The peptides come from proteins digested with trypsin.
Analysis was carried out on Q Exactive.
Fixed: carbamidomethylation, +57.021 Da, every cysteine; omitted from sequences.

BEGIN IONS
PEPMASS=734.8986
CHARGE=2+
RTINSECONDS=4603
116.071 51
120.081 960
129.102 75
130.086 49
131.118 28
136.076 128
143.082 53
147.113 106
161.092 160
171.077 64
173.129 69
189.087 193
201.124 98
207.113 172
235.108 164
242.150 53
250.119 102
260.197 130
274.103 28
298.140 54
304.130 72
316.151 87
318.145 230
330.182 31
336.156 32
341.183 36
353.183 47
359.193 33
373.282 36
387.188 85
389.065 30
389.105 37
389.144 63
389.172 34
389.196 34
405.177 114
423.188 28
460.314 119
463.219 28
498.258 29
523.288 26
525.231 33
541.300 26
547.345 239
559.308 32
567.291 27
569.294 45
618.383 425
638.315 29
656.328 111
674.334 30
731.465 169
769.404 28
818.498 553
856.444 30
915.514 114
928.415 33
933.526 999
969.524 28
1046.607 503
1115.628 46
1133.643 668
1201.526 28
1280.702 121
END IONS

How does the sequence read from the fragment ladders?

The precursor appears at m/z 734.8986 with charge 2+; its neutral mass is 1467.783 Da.

y series, read from the C-terminus, beginning at water plus a proton (19.018):
y1 147.113: +128.095 = K
y2 260.197: +113.084 = L/I
y3 373.282: +113.085 = L/I
y4 460.314: +87.032 = S
y5 547.345: +87.031 = S
y6 618.383: +71.038 = A
y7 731.465: +113.082 = L/I
y8 818.498: +87.033 = S
y9 933.526: +115.028 = D
y10 1046.607: +113.081 = L/I
y11 1133.643: +87.036 = S
y12 1280.702: +147.059 = F
Difference between MH+ and the last y ion: 188.09 = a gap consistent with S + T

From a start of one proton (1.007), the b ions read from the N-terminal end:
b2 189.087: +188.080 = a gap consistent with G + M, or S + T
b3 336.156: +147.069 = F
b4 423.188: +87.032 = S

Sequence with mass gaps: [188.080 Da]FSLDSLASSLLK. Any L could be I.

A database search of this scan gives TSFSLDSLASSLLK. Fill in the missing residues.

TS weighs 188.080, for the gap of 188.080.
Its calculated mass is 1467.782 Da, and the precursor gives 1467.783.

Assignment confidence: confident, 99%
Peak assignments:
ion	m/z
y1	147.113
y2	260.197
y3	373.282
y4	460.314
y5	547.345
y6	618.383
y7	731.465
y8	818.498
y9	933.526
y10	1046.607
y11	1133.643
y12	1280.702
b2	189.087
b3	336.156
b4	423.188
y1-H2O	129.102
y1-NH3	130.086
y9-H2O	915.514
y11-H2O	1115.628
b2-H2O	171.077
b3-H2O	318.145
b4-H2O	405.177
a2	161.092
int(SL-CO)	173.129
int(SL)	201.124
int(SF-CO)	207.113
int(SF)	235.108
int(SLD-H2O)	298.140
int(SLD)	316.151
int(SLAS)	359.193
int(DSLA)	387.188
int(FSLD)	463.219
imm(F)	120.081